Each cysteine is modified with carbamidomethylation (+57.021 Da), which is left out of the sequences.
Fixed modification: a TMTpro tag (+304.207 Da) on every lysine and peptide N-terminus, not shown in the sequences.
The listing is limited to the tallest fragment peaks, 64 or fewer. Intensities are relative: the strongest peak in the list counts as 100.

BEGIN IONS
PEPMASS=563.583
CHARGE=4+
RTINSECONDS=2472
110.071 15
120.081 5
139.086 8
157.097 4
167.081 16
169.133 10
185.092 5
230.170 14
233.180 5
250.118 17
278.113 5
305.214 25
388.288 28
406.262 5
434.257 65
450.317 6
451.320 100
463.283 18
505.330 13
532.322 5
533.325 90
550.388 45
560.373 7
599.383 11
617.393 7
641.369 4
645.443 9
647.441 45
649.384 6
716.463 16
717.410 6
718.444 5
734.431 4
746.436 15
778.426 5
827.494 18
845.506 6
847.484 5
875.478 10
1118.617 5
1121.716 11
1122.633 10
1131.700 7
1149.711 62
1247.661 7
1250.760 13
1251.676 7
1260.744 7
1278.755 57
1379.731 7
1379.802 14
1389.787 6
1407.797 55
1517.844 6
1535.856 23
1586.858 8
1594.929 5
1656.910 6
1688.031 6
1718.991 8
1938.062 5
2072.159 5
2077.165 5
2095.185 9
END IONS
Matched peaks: y1 +K = 451.32, y2 +V = 550.39, y3 +P = 647.44, y4 +S[-18.0106] = 716.46, y10 = 1718.99, b1 +E = 434.26, b2 +V = 533.33, b4 +PS = 717.41, b5 +K = 1149.71, b6 +E = 1278.76, b7 +E = 1407.80, b8 +Q = 1535.86, y5-NH3 = 827.49, b5-H2O = 1131.70, b6-H2O = 1260.74, b7-H2O = 1389.79, b8-H2O = 1517.84, b9-H2O = 1586.86, a1 = 406.26, a2 = 505.33, a5 = 1121.72, a6 = 1250.76, a7 = 1379.80, internal S[-18.0106]P-CO = 139.09, internal PS-CO = 157.10, internal S[-18.0106]P = 167.08, internal PS = 185.09, internal PSK-H2O = 599.38, internal PSK = 617.39, internal SKE = 649.38, internal PSKE = 746.44, internal SKEE = 778.43, internal PSKEE = 875.48, whole tag = 305.21
Ranked matches:
- EVPSKEEQS[-18.0106]PVK, probability 90%
Molecular formula: C82[13C]21H170N18[15N]6O30; Monoisotopic mass: 2250.3041 Da; Explained intensity: 76%; Backbone bonds with an ion: 10 of 11; Protein match: Microtubule-associated protein 1B (Map1b, P15205); Species: Rattus norvegicus; Order not fixed by the main ion series: P3-S4

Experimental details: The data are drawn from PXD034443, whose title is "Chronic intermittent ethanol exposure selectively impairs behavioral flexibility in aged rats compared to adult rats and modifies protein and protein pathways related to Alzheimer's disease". Biological source: Rattus norvegicus. Experimental condition: material: hippocampus; time: young adult (8 weeks old at start); tmt mix: ethanol gavage and water gavage rats; fraction: 24. Proteins were cut into peptides with trypsin. The instrument used was Q Exactive HF.